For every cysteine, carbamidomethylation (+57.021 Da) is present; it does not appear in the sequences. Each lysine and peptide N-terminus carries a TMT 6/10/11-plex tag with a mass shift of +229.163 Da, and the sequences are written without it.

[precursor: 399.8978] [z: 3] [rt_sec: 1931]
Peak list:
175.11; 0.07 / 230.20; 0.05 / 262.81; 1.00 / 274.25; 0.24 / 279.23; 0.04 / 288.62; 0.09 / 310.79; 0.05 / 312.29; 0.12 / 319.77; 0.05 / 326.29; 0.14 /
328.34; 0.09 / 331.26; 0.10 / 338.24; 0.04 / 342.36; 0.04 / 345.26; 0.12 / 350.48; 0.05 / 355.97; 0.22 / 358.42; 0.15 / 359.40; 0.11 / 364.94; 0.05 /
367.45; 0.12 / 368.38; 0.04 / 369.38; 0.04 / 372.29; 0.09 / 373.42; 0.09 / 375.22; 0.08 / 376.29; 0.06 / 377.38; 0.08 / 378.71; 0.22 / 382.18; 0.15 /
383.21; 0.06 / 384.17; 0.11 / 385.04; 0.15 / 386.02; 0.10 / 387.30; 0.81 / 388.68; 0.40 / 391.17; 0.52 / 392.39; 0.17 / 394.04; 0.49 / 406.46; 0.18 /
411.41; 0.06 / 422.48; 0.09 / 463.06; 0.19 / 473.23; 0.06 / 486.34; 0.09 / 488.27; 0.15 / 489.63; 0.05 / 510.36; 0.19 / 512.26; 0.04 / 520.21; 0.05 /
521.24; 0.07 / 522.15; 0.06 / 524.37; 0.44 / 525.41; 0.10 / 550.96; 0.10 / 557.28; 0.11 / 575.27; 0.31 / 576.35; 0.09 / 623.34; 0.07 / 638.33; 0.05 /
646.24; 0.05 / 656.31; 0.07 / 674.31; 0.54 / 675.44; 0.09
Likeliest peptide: EESVHLVR [0.99]
Chemical formula: C49[13C]4H89N14[15N]O16; Theoretical neutral mass: 1196.6716 Da; Mass error: -0.0 ppm; Backbone bonds with an ion: 6 of 7; Organism: Homo sapiens; Observed mass: 1196.672 Da; Order taken from the database: E1-E2
Annotation: 175.11 (y1) | 262.81 (y4(2+)) | 274.25 (y2) | 312.29 (y5(2+)) | 331.26 (a1) | 355.97 (y6(2+)) | 387.30 (y3) | 394.04 (parent-18(3+)) | 406.46 (b5(2+)) | 463.06 (b6(2+)) | 488.27 (b2) | 512.26 (b7(2+)) | 524.37 (y4) | 525.41 (y4 iso1) | 557.28 (b3-18) | 575.27 (b3) | 576.35 (b3 iso1) | 623.34 (y5) | 674.31 (b4) | 675.44 (b4 iso1)

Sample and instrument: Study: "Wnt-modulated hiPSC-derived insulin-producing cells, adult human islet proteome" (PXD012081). The origin of the sample is Homo sapiens. Experimental condition: run type: fraction series; material: hiPSC-derived pancreatic endocrine cells and adult pancreatic islets (mixed in TMT pool); extract: basic pH reversed-phase peptide fraction. The peptides result from digestion with trypsin. The spectra come from Orbitrap Fusion, and fragmentation was by CID. Fragment masses are of low resolution, good to about 0.5 m/z.